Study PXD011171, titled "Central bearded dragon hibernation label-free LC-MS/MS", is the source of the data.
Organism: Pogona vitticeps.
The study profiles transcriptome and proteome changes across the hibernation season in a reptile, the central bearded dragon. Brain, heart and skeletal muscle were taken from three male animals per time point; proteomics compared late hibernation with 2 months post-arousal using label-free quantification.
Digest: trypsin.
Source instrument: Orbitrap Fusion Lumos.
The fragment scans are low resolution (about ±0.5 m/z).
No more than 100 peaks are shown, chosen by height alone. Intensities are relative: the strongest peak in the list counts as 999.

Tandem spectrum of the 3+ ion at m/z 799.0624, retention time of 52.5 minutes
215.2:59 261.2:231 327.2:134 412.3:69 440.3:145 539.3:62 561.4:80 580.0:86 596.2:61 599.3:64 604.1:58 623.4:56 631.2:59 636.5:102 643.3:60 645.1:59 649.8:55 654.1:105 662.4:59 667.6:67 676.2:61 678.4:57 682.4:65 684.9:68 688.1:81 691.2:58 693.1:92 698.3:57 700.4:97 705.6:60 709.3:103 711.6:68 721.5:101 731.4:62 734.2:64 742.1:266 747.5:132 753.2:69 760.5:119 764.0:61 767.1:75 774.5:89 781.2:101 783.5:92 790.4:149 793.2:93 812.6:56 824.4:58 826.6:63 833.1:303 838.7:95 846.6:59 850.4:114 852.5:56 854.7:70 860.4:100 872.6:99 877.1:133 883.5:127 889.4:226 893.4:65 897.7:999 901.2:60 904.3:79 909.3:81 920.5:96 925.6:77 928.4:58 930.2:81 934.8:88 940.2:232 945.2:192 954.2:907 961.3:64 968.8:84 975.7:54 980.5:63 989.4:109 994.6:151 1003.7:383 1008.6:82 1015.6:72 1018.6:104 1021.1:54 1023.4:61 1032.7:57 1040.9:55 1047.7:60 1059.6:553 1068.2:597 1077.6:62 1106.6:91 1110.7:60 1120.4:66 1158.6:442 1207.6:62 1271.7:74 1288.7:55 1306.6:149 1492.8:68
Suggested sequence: VKAVYC[Carbamidomethyl]KAGETVGEGDELVELE
Posterior probability: 99%
Other candidates: none in contention
Theoretical neutral mass: 2394.1625 Da | Precursor error: +1.2 ppm | Bond coverage: 14 of 21 | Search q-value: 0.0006 | Neutral mass: 2394.165 Da
Peak assignments: 261.2 is y2; 731.4 is y6; 846.6 is y7; 561.4 is b5; 721.5 is b6; 920.5 is b8; 1106.6 is b10; 1207.6 is b11; 1306.6 is b12; 654.1 is b12^2; 682.4 is b13^2; 1492.8 is b14; 833.1 is b16^2; 897.7 is b17^2; 954.2 is b18^2; 1003.7 is b19^2; 1068.2 is b20^2; 945.2 is b18-H2O^2; 994.6 is b19-H2O^2; 636.5 is b18^3 or y12-H2O^2; 793.2 is prec-H2O^3